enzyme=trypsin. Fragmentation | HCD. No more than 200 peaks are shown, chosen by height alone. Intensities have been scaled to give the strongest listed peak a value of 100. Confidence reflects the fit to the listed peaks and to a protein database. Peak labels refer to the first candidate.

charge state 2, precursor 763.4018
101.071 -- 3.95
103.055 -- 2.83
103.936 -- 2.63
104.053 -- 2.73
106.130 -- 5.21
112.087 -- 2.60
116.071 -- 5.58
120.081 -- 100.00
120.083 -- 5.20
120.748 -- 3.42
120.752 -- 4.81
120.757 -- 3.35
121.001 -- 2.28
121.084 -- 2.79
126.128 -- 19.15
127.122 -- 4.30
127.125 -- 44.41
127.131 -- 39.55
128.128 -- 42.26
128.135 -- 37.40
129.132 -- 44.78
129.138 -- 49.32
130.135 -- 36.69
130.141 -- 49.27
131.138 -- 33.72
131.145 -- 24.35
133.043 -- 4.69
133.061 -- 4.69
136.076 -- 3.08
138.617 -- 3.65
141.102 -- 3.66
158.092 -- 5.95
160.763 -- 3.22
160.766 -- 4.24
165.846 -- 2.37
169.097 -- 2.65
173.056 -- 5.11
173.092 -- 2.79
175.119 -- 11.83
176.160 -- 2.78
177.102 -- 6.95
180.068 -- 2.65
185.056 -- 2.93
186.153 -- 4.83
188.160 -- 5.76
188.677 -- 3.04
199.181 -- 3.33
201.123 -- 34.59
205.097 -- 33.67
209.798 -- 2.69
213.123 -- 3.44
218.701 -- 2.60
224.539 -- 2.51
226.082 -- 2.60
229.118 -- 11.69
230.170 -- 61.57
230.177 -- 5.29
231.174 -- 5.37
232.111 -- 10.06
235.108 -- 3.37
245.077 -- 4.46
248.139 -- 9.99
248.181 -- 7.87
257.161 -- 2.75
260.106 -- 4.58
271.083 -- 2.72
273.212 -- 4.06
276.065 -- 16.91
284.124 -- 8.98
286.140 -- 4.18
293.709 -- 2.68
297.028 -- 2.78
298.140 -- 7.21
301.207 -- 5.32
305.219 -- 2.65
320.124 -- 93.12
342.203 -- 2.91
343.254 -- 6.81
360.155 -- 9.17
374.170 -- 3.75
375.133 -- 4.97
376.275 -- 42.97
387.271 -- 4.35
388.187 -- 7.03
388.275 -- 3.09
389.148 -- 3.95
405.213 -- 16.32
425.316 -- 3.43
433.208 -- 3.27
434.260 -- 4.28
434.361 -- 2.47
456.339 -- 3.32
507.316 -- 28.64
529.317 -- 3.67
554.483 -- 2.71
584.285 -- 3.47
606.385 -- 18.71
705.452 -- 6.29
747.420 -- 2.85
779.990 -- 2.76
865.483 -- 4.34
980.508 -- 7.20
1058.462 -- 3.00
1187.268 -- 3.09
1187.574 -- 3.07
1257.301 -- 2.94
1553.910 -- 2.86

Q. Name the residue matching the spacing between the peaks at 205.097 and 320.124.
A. The gap comes to 115.027. The residue that fits is aspartate (D), residue mass 115.027.

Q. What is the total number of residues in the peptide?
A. Its length is 11 residues.

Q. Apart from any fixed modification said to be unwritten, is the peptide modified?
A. Modified: yes (carbamidomethylation on C7 and a TMT 6/10/11-plex tag on K11).

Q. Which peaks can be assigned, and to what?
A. 104.053 = immonium M | 120.081 = immonium F | 126.128 = reporter ion | 127.122 = reporter ion | 127.125 = reporter ion | 127.131 = reporter ion | 128.128 = reporter ion | 128.135 = reporter ion | 129.132 = reporter ion | 129.138 = reporter ion | 130.135 = reporter ion | 130.141 = reporter ion | 131.138 = reporter ion | 131.145 = reporter ion | 133.043 = immonium C(cam) | 173.056 = int(GD) | 177.102 = a2 | 201.123 = int(DI-CO) | 205.097 = b2 | 229.118 = int(DI) | 230.170 = tag ion | 231.174 = tag ion isotope | 232.111 = int(C[+57.0215]V-CO) | 260.106 = int(C[+57.0215]V) | 276.065 = int(DC[+57.0215]) | 286.140 = int(GDI) | 320.124 = b3 | 342.203 = int(DII) | 375.133 = int(DC[+57.0215]V) | 376.275 = y1 | 389.148 = int(IDC[+57.0215]) | 405.213 = a4 | 433.208 = b4 | 507.316 = y2 | 606.385 = y3 | 705.452 = y4 | 865.483 = y5 | 980.508 = y6

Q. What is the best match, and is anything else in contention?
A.
* FGDIIDC[+57.0215]VVMK[+229.1629] (confidence 0.99)

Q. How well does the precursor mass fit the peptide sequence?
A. Error in ppm: +0.5 (calculated m/z 763.4014).